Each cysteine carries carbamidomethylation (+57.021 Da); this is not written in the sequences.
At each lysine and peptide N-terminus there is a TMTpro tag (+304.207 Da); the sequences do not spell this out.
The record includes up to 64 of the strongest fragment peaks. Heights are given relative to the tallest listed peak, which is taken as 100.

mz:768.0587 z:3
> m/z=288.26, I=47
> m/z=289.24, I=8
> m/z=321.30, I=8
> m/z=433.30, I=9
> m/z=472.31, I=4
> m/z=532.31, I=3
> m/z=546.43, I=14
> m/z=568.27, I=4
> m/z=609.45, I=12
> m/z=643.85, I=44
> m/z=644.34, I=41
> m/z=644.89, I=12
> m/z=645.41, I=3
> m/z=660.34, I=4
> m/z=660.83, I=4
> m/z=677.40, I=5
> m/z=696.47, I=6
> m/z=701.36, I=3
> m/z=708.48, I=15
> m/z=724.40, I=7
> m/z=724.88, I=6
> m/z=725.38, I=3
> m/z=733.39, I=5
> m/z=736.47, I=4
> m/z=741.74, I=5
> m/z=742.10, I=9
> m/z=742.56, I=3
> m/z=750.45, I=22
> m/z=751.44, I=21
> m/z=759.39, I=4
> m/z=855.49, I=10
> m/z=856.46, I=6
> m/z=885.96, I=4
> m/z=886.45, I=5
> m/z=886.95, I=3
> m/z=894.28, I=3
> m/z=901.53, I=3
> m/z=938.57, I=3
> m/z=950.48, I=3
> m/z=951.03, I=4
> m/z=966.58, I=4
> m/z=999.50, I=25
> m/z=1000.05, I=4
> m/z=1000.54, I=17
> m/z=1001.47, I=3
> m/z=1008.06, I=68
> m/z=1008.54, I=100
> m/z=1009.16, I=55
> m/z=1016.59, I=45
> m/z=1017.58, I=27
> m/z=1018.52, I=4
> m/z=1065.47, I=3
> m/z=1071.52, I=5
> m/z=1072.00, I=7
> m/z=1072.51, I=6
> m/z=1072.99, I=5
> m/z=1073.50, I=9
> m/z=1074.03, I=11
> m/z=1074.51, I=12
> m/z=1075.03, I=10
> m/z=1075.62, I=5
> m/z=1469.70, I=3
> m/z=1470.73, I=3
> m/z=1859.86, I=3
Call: QLPEEDFRQPPEEDLR
Reliability: 0.99
Next best: none found
Modified residues: only the fixed ones
Chemical formula: C94[13C]7H157N25[15N]2O34
Theoretical neutral mass: 2301.1562 Da
Precursor mass error: -0.8 ppm
Share of listed intensity explained: 37%
Observed mass: 2301.154 Da
Stretches of unproven order: P3-E5, F7-R8, P10-E12, L15-R16
Assigned peaks:
y2 288.26
y4 532.31
y7 855.49
y10++ 643.85
y11++ 701.36
b1 433.30
b2 546.43
b5 901.53
b6 1016.59
b8++ 660.34
b9++ 724.40
b12++ 885.96
b13++ 950.48
b14++ 1008.06
y8-NH3 966.58
y7 M+1 856.46
b6 M+1 1017.58

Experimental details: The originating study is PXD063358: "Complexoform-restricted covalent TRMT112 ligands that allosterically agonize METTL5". This one is from Homo sapiens. Sample details: strain: Ramos; material: cells; extract: streptavidin enrichment of probe-labelled proteins (protein-directed ABPP); method: TMT multiplex, MS3, Orbitrap; multiplexed conditions: DMSO or competitors FWG-1A, FWG-1B, FWG-2A, FWG-2B (50 µM, 3 h) followed by alkyne probes FWG-3A, FWG-3B, FWG-4A, FWG-4B (10 µM, 1 h); fraction: 03. Peptides were produced with trypsin as the protease. Precursors were fragmented using CID. Fragment m/z values are accurate only to about 0.5.